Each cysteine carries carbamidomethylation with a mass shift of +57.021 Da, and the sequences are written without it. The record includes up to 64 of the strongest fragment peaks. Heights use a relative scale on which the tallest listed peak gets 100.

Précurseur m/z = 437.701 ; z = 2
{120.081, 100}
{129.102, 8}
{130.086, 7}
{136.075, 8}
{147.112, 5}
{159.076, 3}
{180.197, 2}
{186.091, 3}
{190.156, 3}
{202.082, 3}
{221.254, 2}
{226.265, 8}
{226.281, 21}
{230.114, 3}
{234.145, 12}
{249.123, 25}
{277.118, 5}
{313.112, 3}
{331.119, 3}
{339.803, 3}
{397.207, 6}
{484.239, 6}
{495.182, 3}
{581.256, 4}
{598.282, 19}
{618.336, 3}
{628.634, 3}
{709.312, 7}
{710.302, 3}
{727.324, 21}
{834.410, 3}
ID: FENSYSK (99%)
PTMs: none; Theoretical neutral mass: 873.3868 Da; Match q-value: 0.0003; Measured neutral mass: 873.387 Da
Fragment matches:
- Imm-F, 120.081
- y1-H2O, 129.102
- y1-NH3, 130.086
- Imm-Y, 136.075
- y1, 147.112
- int NS, 202.082
- y2, 234.145
- a2, 249.123
- b2, 277.118
- y3, 397.207
- y4, 484.239
- y5-NH3, 581.256
- y5, 598.282
- y6-H2O, 709.312
- y6-NH3, 710.302
- y6, 727.324

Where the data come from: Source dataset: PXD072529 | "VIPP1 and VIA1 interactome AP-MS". Species listed for the study: Synechocystis sp. PCC 6803 and Chlamydomonas reinhardtii. Conditions of this sample: extract: co-immunoprecipitation eluate, in-gel trypsin digest. The proteins underwent trypsin digestion. Fragmentation technique: HCD.